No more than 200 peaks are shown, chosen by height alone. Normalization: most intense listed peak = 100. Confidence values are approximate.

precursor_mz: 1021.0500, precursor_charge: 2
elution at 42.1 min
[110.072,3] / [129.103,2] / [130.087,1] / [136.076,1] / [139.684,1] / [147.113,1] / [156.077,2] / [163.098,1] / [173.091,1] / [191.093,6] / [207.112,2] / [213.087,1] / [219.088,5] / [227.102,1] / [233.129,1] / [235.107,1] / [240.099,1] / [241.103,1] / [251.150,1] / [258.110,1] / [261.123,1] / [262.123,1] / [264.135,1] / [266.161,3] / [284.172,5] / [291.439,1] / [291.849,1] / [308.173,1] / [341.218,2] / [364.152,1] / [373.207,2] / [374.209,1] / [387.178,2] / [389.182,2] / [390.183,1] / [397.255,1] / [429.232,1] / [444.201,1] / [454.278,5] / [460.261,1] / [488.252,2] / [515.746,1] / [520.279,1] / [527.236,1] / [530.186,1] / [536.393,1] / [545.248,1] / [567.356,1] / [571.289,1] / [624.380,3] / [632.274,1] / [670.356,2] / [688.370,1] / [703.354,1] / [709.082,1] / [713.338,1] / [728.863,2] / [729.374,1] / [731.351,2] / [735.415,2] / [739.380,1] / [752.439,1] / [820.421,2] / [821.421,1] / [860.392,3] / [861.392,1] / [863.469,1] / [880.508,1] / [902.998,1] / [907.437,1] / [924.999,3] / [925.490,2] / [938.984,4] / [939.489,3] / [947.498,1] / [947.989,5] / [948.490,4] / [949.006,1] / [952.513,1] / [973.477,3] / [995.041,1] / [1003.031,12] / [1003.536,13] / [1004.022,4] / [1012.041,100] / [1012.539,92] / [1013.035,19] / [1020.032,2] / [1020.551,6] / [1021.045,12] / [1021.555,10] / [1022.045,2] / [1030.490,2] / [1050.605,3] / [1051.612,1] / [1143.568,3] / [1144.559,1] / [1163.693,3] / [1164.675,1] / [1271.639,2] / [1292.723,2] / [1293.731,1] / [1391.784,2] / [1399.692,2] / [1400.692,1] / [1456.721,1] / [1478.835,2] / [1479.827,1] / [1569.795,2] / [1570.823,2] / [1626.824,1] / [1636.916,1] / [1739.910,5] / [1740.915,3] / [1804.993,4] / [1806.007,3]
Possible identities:
1. [+42.0106]-HGPAGTSVELGLQQGIGLHK: confident, 99%
Calculated mass: 2040.0752 Da; Error: +5.0 ppm; Intensity explained: 80%; Cleavages seen: 15 of 19; Source protein: Ataxin-1 (ATXN1, P54253); Residues whose order the peaks leave open: H1-G2, P3-A4, G5-T6, G11-L12
Fragment annotation: y1 = 147.113 | y2 = 284.172 | y3 = 397.255 | y4 = 454.278 | y5 = 567.356 | y6 = 624.380 | y7 = 752.439 | y8 = 880.508 | y10 = 1050.605 | y11 = 1163.693 | y12 = 1292.723 | y13 = 1391.784 | y14 = 1478.835 | y16 = 1636.916 | y18 = 1804.993 | y18++ = 902.998 | b19++ = 947.989 | y1-H2O = 129.103 | y1-NH3 = 130.087 | y2-H2O = 266.161 | y7-NH3 = 735.415 | y8-NH3 = 863.469 | b2-H2O = 219.088 | b4-H2O = 387.178 | b5-H2O = 444.201 | b6-H2O = 545.248 | b7-H2O = 632.274 | b8-H2O = 731.351 | b9-H2O = 860.392 | b10-H2O = 973.477 | b11-H2O = 1030.490 | b11-H2O++ = 515.746 | b12-H2O = 1143.568 | b13-H2O = 1271.639 | b14-H2O = 1399.692 | b15-H2O = 1456.721 | b15-H2O++ = 728.863 | b16-H2O = 1569.795 | b17-H2O = 1626.824 | b18-H2O = 1739.910 | b19-H2O++ = 938.984 | precursor-H2O++ = 1012.041 | precursor++ = 1021.045 | internal-LH = 251.150 | internal-GLH = 308.173 | internal-GIGL = 341.218 | internal-SVEL = 429.232 | immonium H = 110.072 | b9-H2O isotope = 861.392 | b19-H2O++ isotope = 939.489 | b19++ isotope = 948.490 | precursor-H2O++ isotope = 1012.539 | precursor-H2O++ 2nd isotope = 1013.035 | precursor++ isotope = 1021.555 | y10 isotope = 1051.612 | y12 isotope = 1293.731 | b14-H2O isotope = 1400.692 | y14 isotope = 1479.827 | b18-H2O isotope = 1740.915 | y18 isotope = 1806.007

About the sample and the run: In terms of species, the sample is from Homo sapiens. Cleaved with trypsin. The method of fragmentation was HCD.